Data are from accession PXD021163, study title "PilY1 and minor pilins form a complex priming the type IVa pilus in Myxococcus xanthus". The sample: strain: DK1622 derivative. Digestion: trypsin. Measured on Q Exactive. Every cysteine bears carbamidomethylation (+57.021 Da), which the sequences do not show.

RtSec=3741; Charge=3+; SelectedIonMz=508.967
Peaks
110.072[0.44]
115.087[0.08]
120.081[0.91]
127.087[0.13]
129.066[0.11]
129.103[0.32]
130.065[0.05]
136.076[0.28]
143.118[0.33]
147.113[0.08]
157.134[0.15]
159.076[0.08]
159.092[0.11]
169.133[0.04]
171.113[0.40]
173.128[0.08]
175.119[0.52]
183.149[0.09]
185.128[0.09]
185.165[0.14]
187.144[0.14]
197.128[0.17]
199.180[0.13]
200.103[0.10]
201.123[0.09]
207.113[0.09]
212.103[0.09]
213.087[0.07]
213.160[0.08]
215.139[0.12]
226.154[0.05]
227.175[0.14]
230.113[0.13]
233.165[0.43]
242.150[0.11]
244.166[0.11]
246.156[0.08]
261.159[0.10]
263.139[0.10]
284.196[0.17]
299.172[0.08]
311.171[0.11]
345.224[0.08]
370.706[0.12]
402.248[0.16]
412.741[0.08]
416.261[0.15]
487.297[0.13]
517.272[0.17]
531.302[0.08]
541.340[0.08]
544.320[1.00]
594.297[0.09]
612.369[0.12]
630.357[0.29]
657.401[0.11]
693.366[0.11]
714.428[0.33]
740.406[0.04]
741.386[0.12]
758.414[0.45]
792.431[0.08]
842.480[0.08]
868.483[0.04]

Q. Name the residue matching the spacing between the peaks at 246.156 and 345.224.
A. A difference of 99.068 is observed; it matches valine (V), residue mass 99.068.

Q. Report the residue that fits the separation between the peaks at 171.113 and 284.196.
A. The match is leucine or isoleucine (L/I): gap 113.083, residue mass 113.084.

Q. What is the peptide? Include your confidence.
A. VALVTGAAQGIGAAVAR, very high

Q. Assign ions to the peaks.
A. 544.320 = y6 | 175.119 = y1 | 171.113 = b2 | 143.118 = a2 | 714.428 = y8 | 284.196 = b3 | 416.261 = y4 | 230.113 = internal-TGA | 487.297 = y5 | 612.369 = b7 | 242.150 = internal-IGA | 657.401 = y7 | 200.103 = internal-GAA | 212.103 = internal-TGA-H2O | 541.340 = b6 | 842.480 = y9 | 345.224 = y3 | 246.156 = y2 | 299.172 = internal-QGI | 868.483 = b10

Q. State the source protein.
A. 2,3-dihydro-2,3-dihydroxybenzoate dehydrogenase (MXAN_3647, Q1D689), residues 7 to 23.

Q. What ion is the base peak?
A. m/z 544.320 is labelled y6, which refers to the last 6 residues (GAAVAR), charge 1+.

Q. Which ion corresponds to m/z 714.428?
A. Peak m/z 714.428 -> y8: the last 8 residues (GIGAAVAR), charge 1+.

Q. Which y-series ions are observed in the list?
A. y1, y2, y3, y4, y5, y6, y7, y8 and y9.